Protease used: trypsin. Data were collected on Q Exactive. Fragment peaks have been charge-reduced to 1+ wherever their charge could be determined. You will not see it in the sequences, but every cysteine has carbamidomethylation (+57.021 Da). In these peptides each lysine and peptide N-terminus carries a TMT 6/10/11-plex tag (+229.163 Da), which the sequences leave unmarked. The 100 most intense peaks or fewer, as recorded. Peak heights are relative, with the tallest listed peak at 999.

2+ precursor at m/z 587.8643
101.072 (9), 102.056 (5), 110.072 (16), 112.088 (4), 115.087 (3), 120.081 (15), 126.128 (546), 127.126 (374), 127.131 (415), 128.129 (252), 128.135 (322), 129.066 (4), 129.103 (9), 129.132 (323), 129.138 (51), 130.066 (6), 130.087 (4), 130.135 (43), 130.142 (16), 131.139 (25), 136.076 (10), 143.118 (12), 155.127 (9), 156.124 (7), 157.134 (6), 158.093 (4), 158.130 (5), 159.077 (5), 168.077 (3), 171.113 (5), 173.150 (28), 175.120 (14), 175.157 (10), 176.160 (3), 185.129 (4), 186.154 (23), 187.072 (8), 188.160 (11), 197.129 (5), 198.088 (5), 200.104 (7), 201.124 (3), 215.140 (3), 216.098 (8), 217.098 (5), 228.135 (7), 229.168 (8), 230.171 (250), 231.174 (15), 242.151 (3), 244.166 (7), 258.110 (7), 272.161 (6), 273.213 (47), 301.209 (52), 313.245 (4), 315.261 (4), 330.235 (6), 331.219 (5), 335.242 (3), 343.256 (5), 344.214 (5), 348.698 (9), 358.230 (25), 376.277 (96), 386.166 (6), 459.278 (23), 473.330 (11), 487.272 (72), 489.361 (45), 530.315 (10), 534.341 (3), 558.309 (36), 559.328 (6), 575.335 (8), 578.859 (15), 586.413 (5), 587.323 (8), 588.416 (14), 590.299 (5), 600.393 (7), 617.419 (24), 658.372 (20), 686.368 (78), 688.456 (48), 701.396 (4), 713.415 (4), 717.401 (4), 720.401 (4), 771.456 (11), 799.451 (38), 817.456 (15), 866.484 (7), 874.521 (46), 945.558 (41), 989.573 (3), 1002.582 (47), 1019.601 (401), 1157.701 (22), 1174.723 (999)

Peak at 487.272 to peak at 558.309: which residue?
gap=71.037; residue=alanine (A); residue mass=71.037

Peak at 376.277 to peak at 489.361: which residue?
Delta = 113.084; match: leucine or isoleucine (L/I) (residue mass 113.084).

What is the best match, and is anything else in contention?
AGEAQLK
P(correct): 0.99

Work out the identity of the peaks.
101.072 = Q immonium | 102.056 = E immonium | 126.128 = tag reporter | 127.126 = tag reporter | 127.131 = tag reporter | 128.129 = tag reporter | 128.135 = tag reporter | 129.132 = tag reporter | 129.138 = tag reporter | 130.135 = tag reporter | 130.142 = tag reporter | 131.139 = tag reporter | 230.171 = whole tag | 231.174 = whole tag isotope | 258.110 = GEA internal | 273.213 = a1 | 301.209 = b1 | 330.235 = a2 | 358.230 = b2 | 376.277 = y1 | 386.166 = GEAQ internal | 459.278 = a3 | 487.272 = b3 | 489.361 = y2 | 530.315 = a4 | 558.309 = b4 | 578.859 = parent-H2O++ | 600.393 = y3-NH3 | 617.419 = y3 | 658.372 = a5 | 686.368 = b5 | 688.456 = y4 | 771.456 = a6 | 799.451 = b6 | 874.521 = y6 | 1174.723 = parent

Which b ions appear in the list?
b1, b2, b3, b4, b5 and b6.

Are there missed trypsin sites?
No site was missed.

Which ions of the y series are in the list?
y1, y2, y3, y4 and y6.

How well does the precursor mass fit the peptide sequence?
theoretical_mz=587.8634; error=+1.5 ppm.